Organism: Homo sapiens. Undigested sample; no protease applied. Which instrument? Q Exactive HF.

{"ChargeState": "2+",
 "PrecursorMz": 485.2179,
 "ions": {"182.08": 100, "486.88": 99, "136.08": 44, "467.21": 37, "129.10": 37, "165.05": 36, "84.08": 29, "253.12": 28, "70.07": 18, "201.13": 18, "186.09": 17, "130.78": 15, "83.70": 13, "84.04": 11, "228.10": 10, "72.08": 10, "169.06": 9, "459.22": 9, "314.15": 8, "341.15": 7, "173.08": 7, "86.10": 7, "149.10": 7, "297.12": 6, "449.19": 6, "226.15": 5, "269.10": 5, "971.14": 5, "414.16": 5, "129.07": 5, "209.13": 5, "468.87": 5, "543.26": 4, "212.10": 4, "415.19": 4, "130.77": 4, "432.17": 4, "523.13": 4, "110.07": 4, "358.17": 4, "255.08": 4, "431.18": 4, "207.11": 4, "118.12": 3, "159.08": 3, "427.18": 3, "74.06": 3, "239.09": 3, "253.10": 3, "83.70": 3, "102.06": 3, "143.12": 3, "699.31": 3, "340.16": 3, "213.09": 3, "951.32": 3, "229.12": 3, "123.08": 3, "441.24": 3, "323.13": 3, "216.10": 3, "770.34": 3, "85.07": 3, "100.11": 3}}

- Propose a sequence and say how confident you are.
  GQQTQSSAY
Posterior probability: 0.99
Alternatives: none

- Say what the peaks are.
  imm T 74.06, imm Q-NH3 84.04, imm Y 136.08, b2-NH3 169.06, y1 182.08, b2 186.09, y2 253.12, b3-NH3 297.12, b3 314.15, int. QQT-H2O 340.16, int. QQT 358.17, b4 415.19, y4 427.18, b5 543.26, b7-H2O 699.31, b8-H2O 770.34